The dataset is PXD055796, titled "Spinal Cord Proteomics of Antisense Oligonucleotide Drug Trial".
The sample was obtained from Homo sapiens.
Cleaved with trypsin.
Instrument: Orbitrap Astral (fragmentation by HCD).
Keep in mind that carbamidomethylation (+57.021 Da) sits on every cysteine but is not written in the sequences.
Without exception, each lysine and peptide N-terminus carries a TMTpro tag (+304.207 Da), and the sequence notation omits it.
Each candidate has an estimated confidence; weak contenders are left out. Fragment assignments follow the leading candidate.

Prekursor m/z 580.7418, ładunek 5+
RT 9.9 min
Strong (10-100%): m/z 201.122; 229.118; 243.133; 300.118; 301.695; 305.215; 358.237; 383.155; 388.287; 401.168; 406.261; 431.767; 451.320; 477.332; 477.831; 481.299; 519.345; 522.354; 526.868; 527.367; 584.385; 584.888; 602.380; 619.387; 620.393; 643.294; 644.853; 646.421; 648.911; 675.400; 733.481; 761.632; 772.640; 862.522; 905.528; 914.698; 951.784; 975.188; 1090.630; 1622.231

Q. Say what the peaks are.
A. {"y1+": 451.320, "y2+": 522.354, "y3++": 477.831, "y4++": 527.367, "y5++": 584.385, "y6++": 648.911, "y11++": 905.528, "b1+": 406.261, "b2+": 519.345, "b3+": 620.393, "b4+": 733.481, "b5+": 862.522, "b7+": 1090.630, "b3-H2O+": 602.380, "internal EV-CO": 201.122, "internal EV": 229.118, "internal LE": 243.133, "internal PSD": 300.118, "internal PSDT": 401.168, "internal PSDTIE": 643.294, "internal NVK": 646.421, "cleaved tag": 305.215}

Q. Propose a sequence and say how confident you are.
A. TITLEVEPSDTIENVKAK, 0.99

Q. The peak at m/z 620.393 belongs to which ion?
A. Ion: b3+. m/z: 620.393. Corresponds to the first 3 residues (TIT), charge 1+.